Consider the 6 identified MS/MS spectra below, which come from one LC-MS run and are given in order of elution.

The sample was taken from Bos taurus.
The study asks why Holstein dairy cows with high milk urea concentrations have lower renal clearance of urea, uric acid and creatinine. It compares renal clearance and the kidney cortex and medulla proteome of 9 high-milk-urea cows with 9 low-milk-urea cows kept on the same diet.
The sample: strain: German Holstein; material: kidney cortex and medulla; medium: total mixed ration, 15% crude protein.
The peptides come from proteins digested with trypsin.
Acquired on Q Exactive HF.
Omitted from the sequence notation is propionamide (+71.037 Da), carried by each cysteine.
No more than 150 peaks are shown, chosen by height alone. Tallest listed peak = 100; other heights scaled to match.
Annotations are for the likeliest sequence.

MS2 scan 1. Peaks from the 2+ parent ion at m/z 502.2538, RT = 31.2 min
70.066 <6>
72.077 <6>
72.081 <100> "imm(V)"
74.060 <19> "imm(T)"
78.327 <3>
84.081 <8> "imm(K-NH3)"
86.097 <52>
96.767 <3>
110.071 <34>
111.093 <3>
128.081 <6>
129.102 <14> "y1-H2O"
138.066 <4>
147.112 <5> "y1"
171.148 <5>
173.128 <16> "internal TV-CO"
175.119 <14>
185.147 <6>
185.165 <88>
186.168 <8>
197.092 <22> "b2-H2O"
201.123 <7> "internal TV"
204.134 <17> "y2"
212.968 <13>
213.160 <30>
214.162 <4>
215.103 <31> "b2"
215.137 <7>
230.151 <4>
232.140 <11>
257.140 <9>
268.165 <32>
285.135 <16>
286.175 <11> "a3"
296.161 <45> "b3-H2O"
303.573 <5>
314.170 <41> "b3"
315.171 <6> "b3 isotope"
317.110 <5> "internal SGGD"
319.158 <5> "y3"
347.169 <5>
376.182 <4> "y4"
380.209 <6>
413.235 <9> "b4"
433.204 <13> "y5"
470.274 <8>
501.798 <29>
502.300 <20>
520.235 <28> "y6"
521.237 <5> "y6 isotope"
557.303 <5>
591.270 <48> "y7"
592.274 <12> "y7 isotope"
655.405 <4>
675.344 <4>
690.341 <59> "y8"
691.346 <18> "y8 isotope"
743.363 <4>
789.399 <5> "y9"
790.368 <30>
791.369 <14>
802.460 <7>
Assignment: (ac)-ATVVASGGDGK, 90%
Share of listed intensity explained: 52%
Protein: Cytochrome b5 type B (CYB5B, A0ABI0P008)
Position in protein: 6-16

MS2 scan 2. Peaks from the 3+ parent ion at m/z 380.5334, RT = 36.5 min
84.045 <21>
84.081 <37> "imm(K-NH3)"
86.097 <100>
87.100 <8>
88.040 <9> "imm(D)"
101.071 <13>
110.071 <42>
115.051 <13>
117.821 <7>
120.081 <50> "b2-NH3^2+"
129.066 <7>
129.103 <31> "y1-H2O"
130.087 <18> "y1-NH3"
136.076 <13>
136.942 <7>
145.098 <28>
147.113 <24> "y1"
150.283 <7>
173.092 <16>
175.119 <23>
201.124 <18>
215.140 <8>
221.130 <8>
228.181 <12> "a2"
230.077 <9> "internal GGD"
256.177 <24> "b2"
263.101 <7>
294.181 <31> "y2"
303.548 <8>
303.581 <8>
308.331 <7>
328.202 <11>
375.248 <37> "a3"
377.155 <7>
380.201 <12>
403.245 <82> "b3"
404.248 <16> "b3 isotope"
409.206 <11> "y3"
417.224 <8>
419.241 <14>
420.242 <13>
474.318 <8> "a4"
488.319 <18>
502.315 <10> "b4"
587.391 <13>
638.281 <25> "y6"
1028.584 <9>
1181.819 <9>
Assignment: RVFVGGDDFK, 99%
Share of listed intensity explained: 47%
Protein: Inositol-3-phosphate synthase 1 (ISYNA1, Q2NL29)
Position in protein: 296-305

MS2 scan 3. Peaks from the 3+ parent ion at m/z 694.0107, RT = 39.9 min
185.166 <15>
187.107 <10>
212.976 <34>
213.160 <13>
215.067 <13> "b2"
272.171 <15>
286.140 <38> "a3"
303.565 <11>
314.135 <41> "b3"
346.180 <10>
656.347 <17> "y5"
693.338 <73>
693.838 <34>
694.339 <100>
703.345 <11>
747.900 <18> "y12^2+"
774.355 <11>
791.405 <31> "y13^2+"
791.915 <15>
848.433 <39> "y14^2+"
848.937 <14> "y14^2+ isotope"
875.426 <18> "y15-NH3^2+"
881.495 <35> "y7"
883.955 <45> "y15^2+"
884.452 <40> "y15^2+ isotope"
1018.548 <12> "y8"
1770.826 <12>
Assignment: (ac)-GDVANSSIEFHPKPQQQR, 90%
Share of listed intensity explained: 50%
Protein: Calcium-transporting ATPase (ATP2B3, F1MS16)
Position in protein: 2-19

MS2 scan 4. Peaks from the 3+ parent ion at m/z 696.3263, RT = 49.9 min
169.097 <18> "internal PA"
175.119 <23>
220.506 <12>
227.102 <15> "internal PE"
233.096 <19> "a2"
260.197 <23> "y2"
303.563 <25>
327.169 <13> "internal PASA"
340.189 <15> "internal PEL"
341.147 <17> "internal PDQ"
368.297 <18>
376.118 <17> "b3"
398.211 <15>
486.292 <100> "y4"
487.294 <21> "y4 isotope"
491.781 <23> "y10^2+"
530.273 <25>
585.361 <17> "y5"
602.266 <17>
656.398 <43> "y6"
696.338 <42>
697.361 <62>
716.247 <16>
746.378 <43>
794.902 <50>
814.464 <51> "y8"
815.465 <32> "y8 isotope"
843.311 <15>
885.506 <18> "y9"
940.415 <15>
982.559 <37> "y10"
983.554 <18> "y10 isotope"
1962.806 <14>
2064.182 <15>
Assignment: MEDPDQGSASSPASAAVPELK, 90%
Share of listed intensity explained: 55%

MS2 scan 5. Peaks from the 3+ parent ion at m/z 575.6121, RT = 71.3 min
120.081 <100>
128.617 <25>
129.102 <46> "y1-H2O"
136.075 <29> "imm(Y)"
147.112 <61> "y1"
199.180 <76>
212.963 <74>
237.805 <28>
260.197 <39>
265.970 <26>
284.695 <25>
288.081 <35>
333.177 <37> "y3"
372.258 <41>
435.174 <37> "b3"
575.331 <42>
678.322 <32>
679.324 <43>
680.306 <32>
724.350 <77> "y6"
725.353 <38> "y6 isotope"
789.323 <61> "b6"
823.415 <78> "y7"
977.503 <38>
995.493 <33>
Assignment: LM(ox)CPQEIVDYIADK, 90%
Share of listed intensity explained: 40%
Protein: Acyl carrier protein, mitochondrial (NDUFAB1, P52505)
Position in protein: 138-151

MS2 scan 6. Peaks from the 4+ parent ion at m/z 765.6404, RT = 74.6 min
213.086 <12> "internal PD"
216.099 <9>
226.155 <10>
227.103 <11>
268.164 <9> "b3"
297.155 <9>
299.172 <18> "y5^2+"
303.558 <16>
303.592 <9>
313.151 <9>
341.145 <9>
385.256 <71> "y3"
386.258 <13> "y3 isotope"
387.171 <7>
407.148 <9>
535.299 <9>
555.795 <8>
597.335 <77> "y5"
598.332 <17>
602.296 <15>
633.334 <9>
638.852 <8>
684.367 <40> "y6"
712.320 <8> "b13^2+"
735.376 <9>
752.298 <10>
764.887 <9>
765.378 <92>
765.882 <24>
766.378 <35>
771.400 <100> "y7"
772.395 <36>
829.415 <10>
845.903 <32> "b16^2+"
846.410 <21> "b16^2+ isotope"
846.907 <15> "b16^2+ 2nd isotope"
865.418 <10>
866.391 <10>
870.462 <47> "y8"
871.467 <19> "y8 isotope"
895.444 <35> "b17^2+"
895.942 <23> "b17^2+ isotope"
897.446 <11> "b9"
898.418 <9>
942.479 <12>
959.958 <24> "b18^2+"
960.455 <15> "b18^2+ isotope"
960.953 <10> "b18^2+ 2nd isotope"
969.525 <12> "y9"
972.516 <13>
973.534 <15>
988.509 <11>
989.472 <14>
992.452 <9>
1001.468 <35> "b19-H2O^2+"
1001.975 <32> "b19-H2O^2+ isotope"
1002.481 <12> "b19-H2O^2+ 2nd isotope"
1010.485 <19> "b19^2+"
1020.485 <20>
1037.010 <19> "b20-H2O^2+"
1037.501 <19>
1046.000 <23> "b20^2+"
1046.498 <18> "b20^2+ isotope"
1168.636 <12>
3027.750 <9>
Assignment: IGPSEVENALM(ox)EHPAVVETAVVSSPDPIR, 90%
Share of listed intensity explained: 58%